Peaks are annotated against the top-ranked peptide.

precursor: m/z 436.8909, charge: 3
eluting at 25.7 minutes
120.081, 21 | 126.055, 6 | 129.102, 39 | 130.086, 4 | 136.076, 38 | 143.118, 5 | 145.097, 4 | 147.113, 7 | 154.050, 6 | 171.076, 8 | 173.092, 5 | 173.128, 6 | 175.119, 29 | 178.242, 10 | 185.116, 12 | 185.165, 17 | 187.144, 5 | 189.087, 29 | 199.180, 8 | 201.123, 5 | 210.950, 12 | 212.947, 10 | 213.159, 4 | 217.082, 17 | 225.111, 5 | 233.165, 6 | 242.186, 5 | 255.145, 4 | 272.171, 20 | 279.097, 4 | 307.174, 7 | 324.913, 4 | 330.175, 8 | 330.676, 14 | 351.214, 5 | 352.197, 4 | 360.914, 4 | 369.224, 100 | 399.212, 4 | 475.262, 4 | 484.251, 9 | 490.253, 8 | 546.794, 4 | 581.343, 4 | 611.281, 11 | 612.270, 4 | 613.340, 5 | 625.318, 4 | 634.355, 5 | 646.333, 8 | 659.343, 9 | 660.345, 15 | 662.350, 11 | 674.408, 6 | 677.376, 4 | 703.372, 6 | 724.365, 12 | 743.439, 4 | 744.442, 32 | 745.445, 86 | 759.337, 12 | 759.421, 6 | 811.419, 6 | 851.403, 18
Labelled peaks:
- y1 +R, 175.119
- y2 +P, 272.171
- y3 +P, 369.224
- y3²⁺, 185.116
- y4 +D, 484.251
- y7 +GFY, 851.403
- y8²⁺ +K, 490.253
- y9²⁺ +I, 546.794
- b2 +SE, 217.082
- b6, 662.350
- y2-NH3, 255.145
- y3-H2O, 351.214
- y3-NH3, 352.197
- a2, 189.087
- a6, 634.355
- internal IK, 242.186
- internal YD, 279.097
- imm. F, 120.081
- imm. Y, 136.076
Interpretation: SEIKGFYDPPR
Conf.: 99%
Modified residues: none | Formula: C60H89N15O18 | Precursor error: -0.1 ppm | Cleavages seen: 8 of 10 | Organism: Homo sapiens | Observed mass: 1307.651 Da | Residues the ladder does not order: S1-E2, G5-F6

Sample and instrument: Derived from Homo sapiens. The sample: material: post mortem brain cortex. Digestion enzyme: trypsin. Fragmentation by HCD; spectra measured on Orbitrap Fusion Lumos.